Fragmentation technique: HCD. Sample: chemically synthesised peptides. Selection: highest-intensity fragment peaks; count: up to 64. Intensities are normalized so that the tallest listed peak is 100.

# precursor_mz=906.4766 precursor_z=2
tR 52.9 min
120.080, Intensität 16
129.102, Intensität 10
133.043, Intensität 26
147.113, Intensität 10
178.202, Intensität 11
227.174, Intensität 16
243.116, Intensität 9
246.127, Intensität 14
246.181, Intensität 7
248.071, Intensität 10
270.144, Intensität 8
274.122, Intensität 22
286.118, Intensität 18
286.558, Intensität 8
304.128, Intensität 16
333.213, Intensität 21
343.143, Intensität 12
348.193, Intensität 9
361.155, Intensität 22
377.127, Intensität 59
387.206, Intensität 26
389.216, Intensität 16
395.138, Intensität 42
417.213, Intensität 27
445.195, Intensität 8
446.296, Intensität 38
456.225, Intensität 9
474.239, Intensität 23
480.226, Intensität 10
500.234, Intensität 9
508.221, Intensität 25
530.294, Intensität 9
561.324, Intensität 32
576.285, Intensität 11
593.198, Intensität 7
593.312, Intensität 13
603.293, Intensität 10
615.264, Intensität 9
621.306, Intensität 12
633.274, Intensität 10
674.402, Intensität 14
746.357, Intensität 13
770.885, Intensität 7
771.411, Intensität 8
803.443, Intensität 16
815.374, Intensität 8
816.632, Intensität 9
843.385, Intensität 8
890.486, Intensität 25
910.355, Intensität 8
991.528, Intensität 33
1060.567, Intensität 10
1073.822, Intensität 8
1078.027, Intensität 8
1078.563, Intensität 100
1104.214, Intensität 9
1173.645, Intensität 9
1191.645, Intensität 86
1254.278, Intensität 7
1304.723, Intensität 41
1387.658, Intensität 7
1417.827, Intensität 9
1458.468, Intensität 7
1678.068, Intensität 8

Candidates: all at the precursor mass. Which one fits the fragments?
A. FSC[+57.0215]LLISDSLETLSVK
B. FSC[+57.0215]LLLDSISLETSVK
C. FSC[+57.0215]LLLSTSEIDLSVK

Pick C, FSC[+57.0215]LLLSTSEIDLSVK. b and y ions matched to peaks: 12 for A, 10 for B and 16 for C.

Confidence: 99%
Fragment assignments:
imm F	120.080
y1-H2O	129.102
imm C(cam)	133.043
y1	147.113
internal LL	227.174
internal C[+57.0215]L-CO	246.127
y2	246.181
internal SC[+57.0215]	248.071
internal C[+57.0215]L	274.122
y3	333.213
internal SC[+57.0215]L-H2O	343.143
internal SC[+57.0215]L	361.155
b3-H2O	377.127
internal C[+57.0215]LL	387.206
b3	395.138
internal SEID	445.195
y4	446.296
internal SC[+57.0215]LL	474.239
a4	480.226
b4	508.221
y5	561.324
a5	593.312
b5-H2O	603.293
b5	621.306
y6	674.402
y7	803.443
y8	890.486
y9	991.528
y10	1078.563
y11-H2O	1173.645
y11	1191.645
y12	1304.723
y13	1417.827